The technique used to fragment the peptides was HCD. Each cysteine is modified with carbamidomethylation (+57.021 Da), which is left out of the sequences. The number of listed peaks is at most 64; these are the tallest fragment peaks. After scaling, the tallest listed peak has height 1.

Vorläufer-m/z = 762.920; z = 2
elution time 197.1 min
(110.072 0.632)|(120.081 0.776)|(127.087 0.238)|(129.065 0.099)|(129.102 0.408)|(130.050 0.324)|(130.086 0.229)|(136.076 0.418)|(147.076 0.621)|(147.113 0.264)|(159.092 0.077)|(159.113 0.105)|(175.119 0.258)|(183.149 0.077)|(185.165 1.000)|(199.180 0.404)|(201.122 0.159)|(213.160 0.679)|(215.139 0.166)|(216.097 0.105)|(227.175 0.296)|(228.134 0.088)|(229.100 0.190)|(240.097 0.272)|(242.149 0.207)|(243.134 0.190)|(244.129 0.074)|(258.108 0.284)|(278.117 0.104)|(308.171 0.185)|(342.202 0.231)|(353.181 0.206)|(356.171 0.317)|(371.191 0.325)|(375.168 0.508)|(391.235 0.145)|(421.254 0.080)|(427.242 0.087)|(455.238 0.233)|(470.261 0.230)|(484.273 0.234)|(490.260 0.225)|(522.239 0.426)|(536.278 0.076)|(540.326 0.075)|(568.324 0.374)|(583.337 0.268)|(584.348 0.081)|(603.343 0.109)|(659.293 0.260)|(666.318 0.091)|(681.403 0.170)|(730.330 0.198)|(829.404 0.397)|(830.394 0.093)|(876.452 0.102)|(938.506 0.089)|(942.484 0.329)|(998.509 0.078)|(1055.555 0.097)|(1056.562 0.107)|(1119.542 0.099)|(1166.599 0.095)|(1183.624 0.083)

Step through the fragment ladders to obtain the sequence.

The precursor ion at m/z 762.920 carries charge 2+, so its neutral mass is 1523.825 Da.

y series, read from the C-terminus, starting from water plus a proton (19.018):
y1 147.076: +128.058 = Q
y2 278.117: +131.041 = M
y3 375.168: +97.051 = P
y4 522.239: +147.071 = F
y5 659.293: +137.054 = H
y6 730.330: +71.037 = A
y7 829.404: +99.074 = V
y8 942.484: +113.080 = L/I
y9 1055.555: +113.071 = L/I
y10 1183.624: +128.069 = Q
Intact peptide (MH+) less the final y ion: 341.21 = a gap of unknown composition

b series read N-terminus first; origin at a proton (1.007):
b2 213.160: +212.153 = possibly L/I + V (order not shown)
b3 342.202: +129.042 = E
b4 470.261: +128.059 = Q
b5 583.337: +113.076 = L/I

These steps get as far as [212.153]EQLLVAHFPMQ, leaving the gaps open. L stands for leucine or isoleucine, which have the same mass.

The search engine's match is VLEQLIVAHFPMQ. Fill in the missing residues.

212.153: VL, 212.152 by calculation
The peptide's calculated mass is 1523.817 Da.

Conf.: 99%
Fragment assignments: 110.072: Imm-H, 120.081: Imm-F, 129.065: y1-H2O, 130.050: y1-NH3, 147.076: y1, 185.165: a2, 199.180: internal LI-CO, 213.160: b2, 215.139: internal LE-CO, 227.175: internal LI, 229.100: internal PM, 240.097: internal EQ-H2O, 242.149: internal QL, 243.134: internal LE, 258.108: internal EQ, 278.117: y2, 308.171: internal VAH, 342.202: b3, 353.181: internal LEQ-H2O, 356.171: internal AHF, 371.191: internal LEQ, 375.168: y3, 421.254: internal IVAH, 455.238: internal VAHF, 470.261: b4, 484.273: internal LEQL, 522.239: y4, 583.337: b5, 659.293: y5, 730.330: y6, 829.404: y7, 942.484: y8, 1055.555: y9, 1056.562: y9 isotope, 1166.599: y10-NH3, 1183.624: y10